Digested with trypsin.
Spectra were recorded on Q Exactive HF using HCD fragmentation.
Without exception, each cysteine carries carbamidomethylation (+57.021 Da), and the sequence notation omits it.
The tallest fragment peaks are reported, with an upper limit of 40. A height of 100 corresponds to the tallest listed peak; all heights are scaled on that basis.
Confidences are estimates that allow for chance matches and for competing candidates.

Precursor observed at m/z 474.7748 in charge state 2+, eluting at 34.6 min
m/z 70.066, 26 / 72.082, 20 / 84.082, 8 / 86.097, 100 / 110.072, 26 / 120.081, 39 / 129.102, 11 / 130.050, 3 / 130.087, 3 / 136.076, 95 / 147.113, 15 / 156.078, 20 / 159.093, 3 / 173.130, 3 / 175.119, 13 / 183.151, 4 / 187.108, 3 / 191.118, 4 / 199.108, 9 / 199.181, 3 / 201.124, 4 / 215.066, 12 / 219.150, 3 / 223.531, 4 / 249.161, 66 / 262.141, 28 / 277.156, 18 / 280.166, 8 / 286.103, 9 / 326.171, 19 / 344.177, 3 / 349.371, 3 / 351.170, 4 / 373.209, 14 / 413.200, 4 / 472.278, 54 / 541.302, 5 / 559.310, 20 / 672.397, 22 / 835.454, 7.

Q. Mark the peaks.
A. 147.11 (y1+), 262.14 (y2+), 472.28 (y4+), 559.31 (y5+), 672.40 (y6+), 835.45 (y7+), 277.16 (b2+), 129.10 (y1-H2O+), 130.09 (y1-NH3+), 541.30 (y5-H2O+), 249.16 (a2+), 173.13 (int. LS-CO), 201.12 (int. LS), 326.17 (int. PLD), 70.07 (immonium P), 84.08 (immonium K-NH3), 86.10 (immonium L/I), 136.08 (immonium Y)

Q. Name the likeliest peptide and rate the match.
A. LYLSPLDK - very high, 99%

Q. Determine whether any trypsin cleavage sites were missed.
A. No missed sites.

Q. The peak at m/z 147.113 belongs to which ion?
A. m/z 147.113 represents y1+, namely the last residue (K), charge 1+.

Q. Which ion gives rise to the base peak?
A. The signal at m/z 86.097 is annotated immonium L/I: the immonium ion of leucine or isoleucine.